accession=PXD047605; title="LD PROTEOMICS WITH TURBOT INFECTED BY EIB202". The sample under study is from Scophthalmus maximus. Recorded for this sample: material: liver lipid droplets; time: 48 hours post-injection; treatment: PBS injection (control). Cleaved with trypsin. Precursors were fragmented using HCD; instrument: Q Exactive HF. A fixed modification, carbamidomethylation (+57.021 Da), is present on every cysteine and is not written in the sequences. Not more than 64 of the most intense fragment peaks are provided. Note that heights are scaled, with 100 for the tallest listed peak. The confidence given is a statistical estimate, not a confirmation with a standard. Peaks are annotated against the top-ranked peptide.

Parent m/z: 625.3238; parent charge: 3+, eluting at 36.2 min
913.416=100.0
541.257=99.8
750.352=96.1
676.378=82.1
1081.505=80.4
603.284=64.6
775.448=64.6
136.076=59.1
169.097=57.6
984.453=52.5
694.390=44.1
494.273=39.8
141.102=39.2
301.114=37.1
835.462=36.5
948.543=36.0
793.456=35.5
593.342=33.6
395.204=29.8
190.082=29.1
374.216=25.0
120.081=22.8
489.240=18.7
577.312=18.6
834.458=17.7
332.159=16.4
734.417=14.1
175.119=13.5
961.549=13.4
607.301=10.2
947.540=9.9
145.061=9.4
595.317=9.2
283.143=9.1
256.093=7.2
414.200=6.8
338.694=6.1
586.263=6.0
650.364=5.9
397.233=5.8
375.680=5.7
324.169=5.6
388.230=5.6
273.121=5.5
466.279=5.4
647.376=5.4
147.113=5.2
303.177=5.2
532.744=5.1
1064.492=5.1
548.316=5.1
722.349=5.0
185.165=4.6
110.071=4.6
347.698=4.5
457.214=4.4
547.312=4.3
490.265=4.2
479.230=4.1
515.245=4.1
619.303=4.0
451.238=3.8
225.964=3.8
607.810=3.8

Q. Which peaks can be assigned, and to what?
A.
175.119 → y1 +R
303.177 → y2 +Q
374.216 → y3 +A
489.240 → y4 +D
603.284 → y5 +N
750.352 → y6 +F
375.680 → y6 2+
913.416 → y7 +Y
457.214 → y7 2+
984.453 → y8 +A
1081.505 → y9 +P
541.257 → y9 2+
324.169 → b3 +VSH
395.204 → b4 +A
494.273 → b5 +V
593.342 → b6 +V
694.390 → b7 +T
347.698 → b7 2+
793.456 → b8 +V
397.233 → b8 2+
961.549 → b10 +PA
586.263 → y5-NH3
532.744 → y9-NH3 2+
169.097 → b2-H2O
676.378 → b7-H2O
338.694 → b7-H2O 2+
775.448 → b8-H2O
388.230 → b8-H2O 2+
466.279 → a5
301.114 → int NDA
332.159 → int PAY
479.230 → int PAYF
110.071 → H immonium
120.081 → F immonium
136.076 → Y immonium

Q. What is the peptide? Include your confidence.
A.
* VSHAVVTVPAYFNDAQR (0.99)

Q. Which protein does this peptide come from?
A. 78 kDa glucose-regulated protein (F2P81_016076, A0A6A4SK68), residues 213 to 229 (other genes whose proteins hold it: 2).

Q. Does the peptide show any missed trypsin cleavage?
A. None present.